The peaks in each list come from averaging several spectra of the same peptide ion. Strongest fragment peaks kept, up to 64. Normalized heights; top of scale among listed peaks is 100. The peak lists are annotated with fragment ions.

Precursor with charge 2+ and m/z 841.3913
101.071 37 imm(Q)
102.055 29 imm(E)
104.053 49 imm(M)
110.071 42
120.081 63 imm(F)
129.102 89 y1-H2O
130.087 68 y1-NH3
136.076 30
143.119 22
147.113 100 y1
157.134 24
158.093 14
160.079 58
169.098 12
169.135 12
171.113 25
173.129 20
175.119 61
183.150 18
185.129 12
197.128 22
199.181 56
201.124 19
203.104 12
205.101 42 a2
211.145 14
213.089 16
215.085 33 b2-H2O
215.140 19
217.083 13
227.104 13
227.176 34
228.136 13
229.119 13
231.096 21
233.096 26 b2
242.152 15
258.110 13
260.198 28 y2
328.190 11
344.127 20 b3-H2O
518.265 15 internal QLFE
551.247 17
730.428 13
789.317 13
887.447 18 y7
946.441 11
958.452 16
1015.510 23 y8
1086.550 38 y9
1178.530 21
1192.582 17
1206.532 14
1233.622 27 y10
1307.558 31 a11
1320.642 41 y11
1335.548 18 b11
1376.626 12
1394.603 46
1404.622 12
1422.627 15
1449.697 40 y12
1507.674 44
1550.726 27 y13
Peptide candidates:
  MTESFAQLFEESLK with a sodium ion in place of a proton (+21.982 Da); the site is not settled - secure
Protein: Small ribosomal subunit protein bS1 (rpsA, P0AG67)
Residues: 1-14

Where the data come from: The biological material was derived from Escherichia coli. Ion dissociation was performed by HCD.